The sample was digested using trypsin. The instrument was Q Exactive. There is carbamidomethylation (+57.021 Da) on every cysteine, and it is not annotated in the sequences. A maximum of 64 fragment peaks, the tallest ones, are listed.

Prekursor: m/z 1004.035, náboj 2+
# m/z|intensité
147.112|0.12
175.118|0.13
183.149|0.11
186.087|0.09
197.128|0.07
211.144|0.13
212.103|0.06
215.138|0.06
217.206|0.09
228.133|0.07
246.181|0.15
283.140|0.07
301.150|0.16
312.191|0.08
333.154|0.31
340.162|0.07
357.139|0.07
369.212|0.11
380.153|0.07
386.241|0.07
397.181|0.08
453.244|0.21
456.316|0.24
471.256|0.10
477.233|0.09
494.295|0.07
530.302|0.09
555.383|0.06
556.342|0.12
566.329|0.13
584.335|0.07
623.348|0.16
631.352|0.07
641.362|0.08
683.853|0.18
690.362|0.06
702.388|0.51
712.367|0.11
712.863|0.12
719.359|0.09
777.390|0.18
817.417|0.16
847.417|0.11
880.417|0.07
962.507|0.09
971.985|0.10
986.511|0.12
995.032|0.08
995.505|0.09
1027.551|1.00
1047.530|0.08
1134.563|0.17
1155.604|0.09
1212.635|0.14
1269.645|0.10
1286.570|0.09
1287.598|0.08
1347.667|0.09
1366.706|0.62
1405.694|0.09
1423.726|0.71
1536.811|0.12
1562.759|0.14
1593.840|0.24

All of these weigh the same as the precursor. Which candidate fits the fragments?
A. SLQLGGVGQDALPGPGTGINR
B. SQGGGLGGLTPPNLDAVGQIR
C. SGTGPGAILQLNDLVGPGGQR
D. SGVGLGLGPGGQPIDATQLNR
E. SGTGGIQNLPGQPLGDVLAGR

D, that is, SGVGLGLGPGGQPIDATQLNR. In terms of matched b and y ions, the counts are 1 for A, 1 for B, 1 for C, 19 for D and 1 for E.

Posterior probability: 99%
Peak identities: y1 175.118, internal-PI-CO 183.149, internal-GQ 186.087, internal-PI 211.144, internal-GPG 212.103, internal-LN 228.133, b4-H2O 283.140, b4 301.150, internal-PGGQ 340.162, b6-H2O 453.244, b6 471.256, y4 530.302, a7 556.342, b7-H2O 566.329, b7 584.335, b8-H2O 623.348, y5 631.352, b8 641.362, y13++ 683.853, y6 702.388, y14++ 712.367, y14++ isotope 712.863, y7 817.417, b12-H2O 962.507, parent-H2O++ 995.032, parent-NH3++ 995.505, y9 1027.551, y10 1155.604, y11 1212.635, y12 1269.645, y13 1366.706, y14-H2O 1405.694, y14 1423.726, y15 1536.811, y16 1593.840